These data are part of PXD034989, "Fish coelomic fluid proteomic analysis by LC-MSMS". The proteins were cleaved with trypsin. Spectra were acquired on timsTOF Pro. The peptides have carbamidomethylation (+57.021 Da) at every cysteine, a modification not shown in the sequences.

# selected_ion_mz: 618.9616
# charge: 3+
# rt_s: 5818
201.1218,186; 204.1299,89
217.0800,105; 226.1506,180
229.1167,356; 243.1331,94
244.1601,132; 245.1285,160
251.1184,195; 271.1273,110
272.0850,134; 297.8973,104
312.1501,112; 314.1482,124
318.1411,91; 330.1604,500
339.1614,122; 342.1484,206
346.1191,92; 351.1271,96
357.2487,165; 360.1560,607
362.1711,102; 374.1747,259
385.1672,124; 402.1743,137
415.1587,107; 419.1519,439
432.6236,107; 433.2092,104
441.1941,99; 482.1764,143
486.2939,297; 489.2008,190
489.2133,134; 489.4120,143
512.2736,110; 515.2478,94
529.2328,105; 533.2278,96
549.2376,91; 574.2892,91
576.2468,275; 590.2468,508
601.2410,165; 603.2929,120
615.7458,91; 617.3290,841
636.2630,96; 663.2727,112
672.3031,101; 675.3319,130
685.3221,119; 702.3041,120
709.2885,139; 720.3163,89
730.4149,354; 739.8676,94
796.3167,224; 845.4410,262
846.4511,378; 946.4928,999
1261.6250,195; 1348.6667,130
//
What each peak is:
357.2487,y3 +LPK
486.2939,y4 +E
617.3290,y5 +M
730.4149,y6 +L
845.4410,y7 +D
946.4928,y8 +T
1261.6250,y11 +DSI
1348.6667,y12 +S
229.1167,b2 +DL
360.1560,b3 +M
709.2885,b6 +FSD
796.3167,b7 +S
739.8676,y13-NH3 2+
342.1484,b3-H2O
489.2133,b4-H2O
576.2468,b5-H2O
201.1218,a2
217.0800,int(TD)
243.1331,int(EL)
374.1747,int(LME)
489.2008,int(DLME)
Potential peptides: {"DLMFSDSITDLMELPK": 0.90}
PTMs: none | Elemental formula: C81H131N17O28S2 | Calculated monoisotopic mass: 1853.8791 Da | Share of listed intensity explained: 49% | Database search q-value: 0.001 | Observed mass: 1853.863 Da | Order taken from the database: D1-L2, L14-K16